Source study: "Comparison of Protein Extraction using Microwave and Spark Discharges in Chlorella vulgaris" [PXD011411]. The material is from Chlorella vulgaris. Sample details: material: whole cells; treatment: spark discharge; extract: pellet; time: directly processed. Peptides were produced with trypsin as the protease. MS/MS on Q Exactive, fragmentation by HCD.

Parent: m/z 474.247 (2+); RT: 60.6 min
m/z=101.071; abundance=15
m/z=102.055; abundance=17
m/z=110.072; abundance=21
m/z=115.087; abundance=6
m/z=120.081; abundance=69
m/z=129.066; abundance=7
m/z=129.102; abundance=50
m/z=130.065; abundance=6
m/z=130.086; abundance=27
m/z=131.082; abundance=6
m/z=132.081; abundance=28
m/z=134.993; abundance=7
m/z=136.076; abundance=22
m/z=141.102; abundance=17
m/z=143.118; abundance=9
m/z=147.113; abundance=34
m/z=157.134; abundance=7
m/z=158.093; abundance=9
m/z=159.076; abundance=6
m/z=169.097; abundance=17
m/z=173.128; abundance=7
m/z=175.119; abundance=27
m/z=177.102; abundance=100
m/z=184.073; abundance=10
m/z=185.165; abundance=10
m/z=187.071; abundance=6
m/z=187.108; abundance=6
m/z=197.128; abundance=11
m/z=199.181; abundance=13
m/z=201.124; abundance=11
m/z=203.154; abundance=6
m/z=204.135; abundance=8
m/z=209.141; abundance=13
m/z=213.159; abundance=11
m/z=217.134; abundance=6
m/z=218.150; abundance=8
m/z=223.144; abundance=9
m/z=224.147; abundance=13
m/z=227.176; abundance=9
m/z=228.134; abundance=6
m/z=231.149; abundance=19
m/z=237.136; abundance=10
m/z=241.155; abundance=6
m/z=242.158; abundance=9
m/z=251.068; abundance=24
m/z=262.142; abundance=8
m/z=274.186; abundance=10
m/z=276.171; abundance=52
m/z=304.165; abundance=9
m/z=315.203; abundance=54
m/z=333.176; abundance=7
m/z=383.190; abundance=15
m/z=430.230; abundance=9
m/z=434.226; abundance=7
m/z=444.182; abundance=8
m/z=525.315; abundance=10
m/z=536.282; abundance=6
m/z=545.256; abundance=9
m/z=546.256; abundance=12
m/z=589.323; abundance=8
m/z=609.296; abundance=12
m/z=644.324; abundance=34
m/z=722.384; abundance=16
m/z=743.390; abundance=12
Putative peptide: [+57.0215]-FVVDDPAK, good
Calculated mass: 946.4760 Da
Backbone bonds with an ion: 7 of 7
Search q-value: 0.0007
Protein: Uncharacterized protein (D9Q98_000615, A0A9D4TYM8)
Species: Chlorella vulgaris
Neutral mass: 946.479 Da
Stretches of unproven order: none
Ions assigned:
120.081 immonium F
129.102 y1-H2O
130.086 y1-NH3
141.102 internal PA-CO
147.113 y1
169.097 internal PA
177.102 a1
201.124 y2-NH3
218.150 y2
276.171 a2
304.165 b2
315.203 y3
430.230 y4
545.256 y5
644.324 y6
743.390 y7